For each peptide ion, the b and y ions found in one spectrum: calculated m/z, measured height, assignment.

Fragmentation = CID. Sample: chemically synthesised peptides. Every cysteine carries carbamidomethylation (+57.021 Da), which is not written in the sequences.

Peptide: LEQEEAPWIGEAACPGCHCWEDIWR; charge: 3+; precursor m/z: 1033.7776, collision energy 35
500.235 [1] b4+
601.264 [1] y8++
629.278 [3] b5+
700.315 [7] b6+
758.316 [10] y11++
838.332 [6] y12++
873.850 [3] y13++
909.369 [5] y14++
973.890 [1] y15++
983.447 [2] b8+
1002.401 [35] y16++
1058.943 [7] y17++
1096.531 [6] b9+
1151.983 [3] y18++
1153.552 [1] b10+
1200.509 [100] y19++
1201.521 [34] y8+
1236.028 [33] y20++
1300.549 [14] y21++
1365.070 [13] y22++
1424.669 [2] b13+
1429.099 [5] y23++
1584.700 [2] b14+

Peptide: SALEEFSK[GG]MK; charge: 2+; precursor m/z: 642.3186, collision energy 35
272.160 [12] b3+
278.153 [12] y2+
401.203 [13] b4+
442.221 [1] y6++
503.746 [3] b8++
506.742 [8] y7++
520.291 [29] y3+
530.246 [15] b5+
563.284 [100] y8++
598.803 [6] y9++
607.323 [54] y4+
677.314 [11] b6+
754.392 [66] y5+
764.346 [8] b7+
883.434 [68] y6+
1006.484 [10] b8+
1012.477 [41] y7+
1125.561 [7] y8+
1137.525 [26] b9+

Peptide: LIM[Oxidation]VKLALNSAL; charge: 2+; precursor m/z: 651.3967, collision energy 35
203.139 [2] y2+
227.175 [6] b2+
290.171 [6] y3+
357.733 [2] b6++
374.211 [16] b3+
393.251 [1] b7++
404.214 [17] y4+
449.793 [2] b8++
464.795 [2] y9++
473.279 [13] b4+
506.815 [7] b9++
517.298 [32] y5+
538.313 [15] y10++
550.331 [16] b10++
585.849 [100] b11++
588.335 [10] y6+
594.855 [16] y11++
601.374 [14] b5+
701.419 [7] y7+
714.458 [17] b6+
785.495 [51] b7+
829.514 [10] y8+
898.579 [56] b8+
928.583 [13] y9+
1012.622 [16] b9+
1075.618 [16] y10+
1099.654 [9] b10+
1170.692 [7] b11+